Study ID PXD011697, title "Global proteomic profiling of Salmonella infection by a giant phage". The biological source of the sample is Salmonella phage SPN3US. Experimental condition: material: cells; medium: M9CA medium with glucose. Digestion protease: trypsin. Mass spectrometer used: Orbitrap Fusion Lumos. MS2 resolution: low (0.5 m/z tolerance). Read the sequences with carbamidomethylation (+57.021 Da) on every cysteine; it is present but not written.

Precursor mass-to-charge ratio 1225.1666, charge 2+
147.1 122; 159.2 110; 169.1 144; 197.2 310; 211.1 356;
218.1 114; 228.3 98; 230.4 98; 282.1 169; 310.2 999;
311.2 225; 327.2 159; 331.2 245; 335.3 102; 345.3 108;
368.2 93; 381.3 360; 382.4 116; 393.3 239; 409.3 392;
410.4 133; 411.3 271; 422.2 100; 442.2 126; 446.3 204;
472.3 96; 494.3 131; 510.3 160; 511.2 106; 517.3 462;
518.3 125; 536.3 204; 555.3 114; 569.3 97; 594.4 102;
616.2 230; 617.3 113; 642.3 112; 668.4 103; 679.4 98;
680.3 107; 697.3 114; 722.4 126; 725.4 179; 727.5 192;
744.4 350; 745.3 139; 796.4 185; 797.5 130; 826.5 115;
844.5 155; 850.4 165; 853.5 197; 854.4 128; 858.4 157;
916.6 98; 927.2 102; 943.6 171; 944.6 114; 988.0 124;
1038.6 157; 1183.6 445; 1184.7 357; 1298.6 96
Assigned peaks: 310.2 b3; 517.3 y5; 1183.6 y11; 409.3 b4; 381.3 a4; 1184.7 y11 iso1; 744.4 y7; 197.2 b2; 331.2 y3; 616.2 y6; 446.3 y4; 853.5 b10; 796.4 b9; 725.4 b8; 510.3 b5; 1038.6 b12; 169.1 a2; 745.3 y7 iso1; 410.4 b4 iso1; 854.4 b10 iso1; 518.3 y5 iso1; 147.1 y1; 218.1 y2; 697.3 a8 or y13-H2O++; 617.3 y6 iso1; 668.4 b7; 1298.6 y12
Shortlist: {"VPLVTTGGAGGQIDPTQIQVADLAK": 0.99}
Modifications: none; Elemental formula: C107H181N29O36; Calculated monoisotopic mass: 2448.3224 Da; Matched intensity: 56%; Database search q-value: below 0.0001; Precursor neutral mass: 2448.319 Da